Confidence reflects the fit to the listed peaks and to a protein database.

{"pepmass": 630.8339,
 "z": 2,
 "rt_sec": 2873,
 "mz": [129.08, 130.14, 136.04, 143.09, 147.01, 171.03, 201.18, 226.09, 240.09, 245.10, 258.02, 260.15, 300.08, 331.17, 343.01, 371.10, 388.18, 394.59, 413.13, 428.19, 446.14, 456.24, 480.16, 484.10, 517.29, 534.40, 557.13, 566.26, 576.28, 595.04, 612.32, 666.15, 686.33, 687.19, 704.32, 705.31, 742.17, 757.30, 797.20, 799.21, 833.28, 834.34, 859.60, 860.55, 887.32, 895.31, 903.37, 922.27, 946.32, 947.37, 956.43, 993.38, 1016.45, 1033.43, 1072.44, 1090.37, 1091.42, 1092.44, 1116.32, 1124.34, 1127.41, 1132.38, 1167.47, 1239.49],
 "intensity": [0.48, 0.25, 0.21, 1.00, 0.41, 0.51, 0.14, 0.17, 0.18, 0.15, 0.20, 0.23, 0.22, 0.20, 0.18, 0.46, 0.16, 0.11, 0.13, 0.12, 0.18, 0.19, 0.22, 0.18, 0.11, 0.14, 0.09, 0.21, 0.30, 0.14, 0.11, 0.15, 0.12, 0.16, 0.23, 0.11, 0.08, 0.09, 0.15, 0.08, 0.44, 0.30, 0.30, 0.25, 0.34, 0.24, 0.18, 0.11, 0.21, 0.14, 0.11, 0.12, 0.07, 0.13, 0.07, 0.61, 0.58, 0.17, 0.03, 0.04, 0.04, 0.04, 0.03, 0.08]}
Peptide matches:
* AVGSLEQGMGALK | weak
* AVGSIEQGMGALK | weak
I/L variants: identical fragment masses.
Ions assigned for the first candidate:
129.08,y1-H2O
143.09,a2
147.01,y1
171.03,b2
260.15,y2
331.17,y3
388.18,y4
428.19,b5
517.29,y10++
557.13,b6
576.28,y6
686.33,y7-H2O
704.32,y7
705.31,y7 13C
742.17,b8
833.28,y8
834.34,y8 13C
946.32,y9
947.37,y9 13C
1016.45,y10-NH3
1033.43,y10
1072.44,y11-H2O
1090.37,y11

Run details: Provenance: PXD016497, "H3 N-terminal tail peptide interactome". Species sampled: Xenopus laevis. Peptides were generated by digestion with trypsin. The spectra come from Orbitrap Fusion, and fragmentation was by HCD. Expect fragment mass errors of up to 0.5 m/z.